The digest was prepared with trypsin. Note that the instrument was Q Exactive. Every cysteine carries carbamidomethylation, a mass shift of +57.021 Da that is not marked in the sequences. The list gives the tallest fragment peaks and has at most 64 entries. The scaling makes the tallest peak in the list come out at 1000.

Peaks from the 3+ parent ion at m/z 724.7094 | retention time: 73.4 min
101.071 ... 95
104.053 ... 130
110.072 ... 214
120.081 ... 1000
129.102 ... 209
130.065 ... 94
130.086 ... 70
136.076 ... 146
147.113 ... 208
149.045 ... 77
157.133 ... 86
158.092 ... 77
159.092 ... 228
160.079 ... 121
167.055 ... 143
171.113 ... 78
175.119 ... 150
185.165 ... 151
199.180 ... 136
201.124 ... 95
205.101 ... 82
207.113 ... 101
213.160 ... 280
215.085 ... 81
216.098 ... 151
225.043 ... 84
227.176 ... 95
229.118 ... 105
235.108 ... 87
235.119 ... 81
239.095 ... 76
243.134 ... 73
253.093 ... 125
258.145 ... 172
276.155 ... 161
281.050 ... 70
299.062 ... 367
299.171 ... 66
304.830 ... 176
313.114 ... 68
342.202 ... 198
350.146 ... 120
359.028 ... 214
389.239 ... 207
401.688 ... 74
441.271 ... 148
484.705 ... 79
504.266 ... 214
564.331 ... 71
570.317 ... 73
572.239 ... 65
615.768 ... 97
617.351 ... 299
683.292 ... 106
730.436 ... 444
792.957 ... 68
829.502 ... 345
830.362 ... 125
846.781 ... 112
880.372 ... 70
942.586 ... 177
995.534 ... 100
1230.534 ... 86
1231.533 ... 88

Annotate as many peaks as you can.
y1 +K (147.113), y2 +E (276.155), y3 +L (389.239), y4 +D (504.266), y5 +L (617.351), y6 +L (730.436), y7 +V (829.502), y8 +L (942.586), b5 (683.292), b6 +F (830.362), b10 (1230.534), b10 2+ (615.768), y1-H2O (129.102), y1-NH3 (130.086), y2-H2O (258.145), int(LV-CO) (185.165), int(LL-CO) (199.180), int(LD-CO) (201.124), int(FS-CO) (207.113), int(LV) (213.160), int(SQ) (216.098), int(LL) (227.176), int(LD) (229.118), int(FS) (235.108), int(PH) (235.119), int(LE) (243.134), int(HD) (253.093), int(NAL) (299.171), int(LLD) (342.202), int(PHD) (350.146), int(VLLD) (441.271), Imm-Q (101.071), Imm-H (110.072), Imm-F (120.081), Imm-W (159.092), b10 M+1 (1231.533)

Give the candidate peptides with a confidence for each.
FPHDWFSQNALVLLDLEK, probability 99%